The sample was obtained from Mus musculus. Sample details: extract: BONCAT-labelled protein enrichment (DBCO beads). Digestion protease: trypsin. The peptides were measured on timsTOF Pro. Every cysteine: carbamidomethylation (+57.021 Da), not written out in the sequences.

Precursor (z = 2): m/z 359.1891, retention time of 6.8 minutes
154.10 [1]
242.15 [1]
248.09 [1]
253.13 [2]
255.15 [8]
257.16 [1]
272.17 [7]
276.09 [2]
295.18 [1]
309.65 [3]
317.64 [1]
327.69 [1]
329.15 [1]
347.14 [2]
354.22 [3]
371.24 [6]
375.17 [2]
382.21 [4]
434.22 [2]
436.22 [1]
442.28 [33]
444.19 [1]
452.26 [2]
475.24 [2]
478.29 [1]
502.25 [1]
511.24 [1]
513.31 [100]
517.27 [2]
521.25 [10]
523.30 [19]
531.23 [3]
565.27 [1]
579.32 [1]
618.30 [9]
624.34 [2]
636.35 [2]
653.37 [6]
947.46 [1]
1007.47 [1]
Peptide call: GM(ox)AAVPR
Estimated probability: 0.98
Molecular formula: C29H52N10O9S
Matched intensity: 64%
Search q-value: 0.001
Protein's organism: Mus musculus
Measured neutral mass: 716.364 Da
Residues the ladder does not order: G1-M2, P6-R7
Explained peaks: 255.15 = y2-17, 257.16 = y5^2, 272.17 = y2, 347.14 = b4, 354.22 = y3-17, 371.24 = y3, 442.28 = y4, 513.31 = y5